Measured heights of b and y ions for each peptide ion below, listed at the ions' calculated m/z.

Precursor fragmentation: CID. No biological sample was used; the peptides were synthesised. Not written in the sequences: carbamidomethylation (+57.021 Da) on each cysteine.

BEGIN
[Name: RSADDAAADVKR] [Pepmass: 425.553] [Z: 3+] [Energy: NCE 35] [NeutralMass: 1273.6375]
m/z & Relative intensity & ion \\
175.119 & 90 & y1 \\
201.645 & 370 & y3 2+ \\
244.140 & 34 & b2 \\
259.158 & 258 & y4 2+ \\
273.119 & 34 & b5 2+ \\
294.677 & 483 & y5 2+ \\
303.214 & 236 & y2 \\
308.638 & 191 & b6 2+ \\
315.178 & 22 & b3 \\
330.195 & 494 & y6 2+ \\
344.156 & 326 & b7 2+ \\
365.714 & 775 & y7 2+ \\
379.675 & 258 & b8 2+ \\
402.282 & 483 & y3 \\
430.204 & 56 & b4 \\
437.188 & 22 & b9 2+ \\
516.259 & 348 & y10 2+ \\
517.309 & 988 & y4 \\
545.231 & 864 & b5 \\
550.770 & 22 & b11 2+ \\
559.775 & 146 & y11 2+ \\
588.346 & 999 & y5 \\
616.269 & 831 & b6 \\
659.383 & 292 & y6 \\
687.306 & 618 & b7 \\
730.421 & 22 & y7 \\
758.343 & 56 & b8 \\
873.370 & 146 & b9 \\
972.438 & 45 & b10 \\
END

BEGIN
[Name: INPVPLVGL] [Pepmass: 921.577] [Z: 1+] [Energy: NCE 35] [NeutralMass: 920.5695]
m/z & Relative intensity & ion \\
288.192 & 20 & y3 \\
325.187 & 10 & b3 \\
424.255 & 80 & b4 \\
498.329 & 999 & y5 \\
634.392 & 80 & b6 \\
694.450 & 649 & y7 \\
733.461 & 719 & b7 \\
790.482 & 170 & b8 \\
808.493 & 20 & y8 \\
END

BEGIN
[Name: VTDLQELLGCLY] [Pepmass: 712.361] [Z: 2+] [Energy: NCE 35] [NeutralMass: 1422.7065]
m/z & Relative intensity & ion \\
295.165 & 123 & y2 \\
316.150 & 15 & b3 \\
429.234 & 77 & b4 \\
455.196 & 77 & y3 \\
512.217 & 615 & y4 \\
557.293 & 184 & b5 \\
625.301 & 630 & y5 \\
686.336 & 246 & b6 \\
738.385 & 246 & y6 \\
799.420 & 476 & b7 \\
867.428 & 169 & y7 \\
912.504 & 999 & b8 \\
969.525 & 61 & b9 \\
995.487 & 61 & y8 \\
1129.556 & 169 & b10 \\
1242.640 & 138 & b11 \\
END

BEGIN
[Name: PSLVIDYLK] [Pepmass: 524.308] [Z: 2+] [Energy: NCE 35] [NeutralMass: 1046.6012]
m/z & Relative intensity & ion \\
185.092 & 210 & b2 \\
260.197 & 30 & y2 \\
298.176 & 270 & b3 \\
397.245 & 290 & b4 \\
423.260 & 480 & y3 \\
432.265 & 20 & y7 2+ \\
475.781 & 20 & y8 2+ \\
510.329 & 110 & b5 \\
538.287 & 250 & y4 \\
625.356 & 290 & b6 \\
651.371 & 999 & y5 \\
750.440 & 929 & y6 \\
788.419 & 70 & b7 \\
863.524 & 959 & y7 \\
901.503 & 70 & b8 \\
950.556 & 619 & y8 \\
END

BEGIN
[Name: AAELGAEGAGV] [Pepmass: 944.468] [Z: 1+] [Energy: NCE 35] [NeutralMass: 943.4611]
m/z & Relative intensity & ion \\
432.209 & 40 & y5 \\
442.230 & 30 & b5 \\
503.246 & 30 & y6 \\
513.267 & 80 & b6 \\
560.267 & 60 & y7 \\
642.309 & 220 & b7 \\
673.352 & 130 & y8 \\
699.331 & 170 & b8 \\
770.368 & 999 & b9 \\
802.394 & 70 & y9 \\
827.389 & 490 & b10 \\
873.431 & 10 & y10 \\
END

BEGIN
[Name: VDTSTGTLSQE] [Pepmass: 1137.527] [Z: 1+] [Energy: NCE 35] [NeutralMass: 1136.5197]
m/z & Relative intensity & ion \\
476.235 & 72 & y4 \\
561.251 & 116 & b6 \\
577.283 & 130 & y5 \\
634.304 & 217 & y6 \\
662.299 & 43 & b7 \\
735.352 & 434 & y7 \\
775.383 & 999 & b8 \\
822.384 & 217 & y8 \\
862.415 & 275 & b9 \\
923.432 & 290 & y9 \\
990.474 & 840 & b10 \\
1038.459 & 72 & y10 \\
END

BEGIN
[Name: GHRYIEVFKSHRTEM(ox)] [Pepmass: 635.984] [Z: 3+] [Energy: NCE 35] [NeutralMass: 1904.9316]
m/z & Relative intensity & ion \\
276.626 & 151 & y4 2+ \\
295.096 & 30 & y2 \\
314.172 & 30 & b5 2+ \\
345.155 & 61 & y5 2+ \\
351.189 & 30 & b3 \\
378.693 & 242 & b6 2+ \\
388.671 & 151 & y6 2+ \\
396.144 & 121 & y3 \\
428.227 & 303 & b7 2+ \\
452.719 & 151 & y7 2+ \\
501.761 & 303 & b8 2+ \\
514.252 & 61 & b4 \\
526.253 & 212 & y8 2+ \\
552.245 & 999 & y4 \\
565.809 & 151 & b9 2+ \\
575.787 & 394 & y9 2+ \\
609.325 & 878 & b10 2+ \\
627.336 & 908 & b5 \\
677.854 & 91 & b11 2+ \\
689.304 & 333 & y5 \\
756.379 & 696 & b6 \\
776.336 & 999 & y6 \\
778.382 & 182 & y12 2+ \\
806.429 & 61 & b13 2+ \\
855.447 & 424 & b7 \\
856.433 & 242 & y13 2+ \\
870.950 & 242 & b14 2+ \\
904.431 & 212 & y7 \\
1002.516 & 545 & b8 \\
1051.499 & 61 & y8 \\
1130.611 & 121 & b9 \\
END

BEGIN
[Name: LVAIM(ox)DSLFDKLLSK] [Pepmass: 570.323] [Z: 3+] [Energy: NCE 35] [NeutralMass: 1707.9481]
m/z & Relative intensity & ion \\
213.160 & 213 & b2 \\
284.197 & 42 & b3 \\
525.813 & 21 & y9 2+ \\
713.387 & 106 & y12 2+ \\
748.905 & 999 & y13 2+ \\
798.439 & 213 & y14 2+ \\
END

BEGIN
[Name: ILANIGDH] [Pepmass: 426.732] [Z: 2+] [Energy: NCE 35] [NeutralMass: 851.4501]
m/z & Relative intensity & ion \\
156.077 & 10 & y1 \\
227.175 & 390 & b2 \\
298.213 & 60 & b3 \\
313.648 & 30 & y6 2+ \\
328.125 & 130 & y3 \\
370.190 & 30 & y7 2+ \\
412.255 & 50 & b4 \\
441.209 & 50 & y4 \\
525.340 & 40 & b5 \\
555.252 & 100 & y5 \\
626.289 & 999 & y6 \\
739.373 & 80 & y7 \\
END

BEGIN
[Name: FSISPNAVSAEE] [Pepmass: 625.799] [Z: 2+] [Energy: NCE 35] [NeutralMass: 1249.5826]
m/z & Relative intensity & ion \\
277.103 & 122 & y2 \\
348.140 & 61 & y3 \\
435.172 & 775 & y4 \\
534.241 & 387 & y5 \\
605.278 & 61 & y6 \\
646.320 & 41 & b6 \\
717.357 & 245 & b7 \\
816.425 & 999 & b8 \\
903.457 & 184 & b9 \\
974.494 & 41 & b10 \\
1103.537 & 82 & b11 \\
END

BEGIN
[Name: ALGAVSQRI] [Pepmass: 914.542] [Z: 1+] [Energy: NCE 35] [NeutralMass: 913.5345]
m/z & Relative intensity & ion \\
313.187 & 77 & b4 \\
412.255 & 154 & b5 \\
503.294 & 77 & y4 \\
627.346 & 77 & b7 \\
730.421 & 154 & y7 \\
783.447 & 999 & b8 \\
END

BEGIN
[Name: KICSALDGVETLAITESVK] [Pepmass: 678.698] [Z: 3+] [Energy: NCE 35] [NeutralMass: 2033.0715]
m/z & Relative intensity & ion \\
242.186 & 20 & b2 \\
246.181 & 30 & y2 \\
282.155 & 10 & y5 2+ \\
333.213 & 170 & y3 \\
338.697 & 10 & y6 2+ \\
374.216 & 20 & y7 2+ \\
394.702 & 10 & b7 2+ \\
402.217 & 110 & b3 \\
423.213 & 30 & b8 2+ \\
430.758 & 30 & y8 2+ \\
462.256 & 599 & y4 \\
472.747 & 120 & b9 2+ \\
481.282 & 50 & y9 2+ \\
489.249 & 50 & b4 \\
537.268 & 130 & b10 2+ \\
545.803 & 90 & y10 2+ \\
560.286 & 90 & b5 \\
563.304 & 559 & y5 \\
587.792 & 210 & b11 2+ \\
595.337 & 50 & y11 2+ \\
623.848 & 70 & y12 2+ \\
644.334 & 649 & b12 2+ \\
673.370 & 20 & b6 \\
736.395 & 350 & b14 2+ \\
737.904 & 160 & y14 2+ \\
747.425 & 999 & y7 \\
773.422 & 90 & y15 2+ \\
786.919 & 679 & b15 2+ \\
788.397 & 260 & b7 \\
816.938 & 50 & y16 2+ \\
845.419 & 90 & b8 \\
851.440 & 70 & b16 2+ \\
860.509 & 150 & y8 \\
894.956 & 130 & b17 2+ \\
896.953 & 100 & y17 2+ \\
944.487 & 240 & b9 \\
953.496 & 40 & y18 2+ \\
961.556 & 100 & y9 \\
1073.530 & 80 & b10 \\
1090.599 & 70 & y10 \\
1174.577 & 40 & b11 \\
1246.689 & 10 & y12 \\
1358.698 & 10 & b13 \\
END

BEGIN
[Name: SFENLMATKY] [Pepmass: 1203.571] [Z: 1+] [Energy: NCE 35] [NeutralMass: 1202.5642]
m/z & Relative intensity & ion \\
364.150 & 50 & b3 \\
411.224 & 50 & y3 \\
478.193 & 110 & b4 \\
482.261 & 240 & y4 \\
591.277 & 370 & b5 \\
613.301 & 310 & y5 \\
722.318 & 300 & b6 \\
726.385 & 140 & y6 \\
793.355 & 390 & b7 \\
840.428 & 320 & y7 \\
894.403 & 659 & b8 \\
969.471 & 170 & y8 \\
1022.498 & 999 & b9 \\
END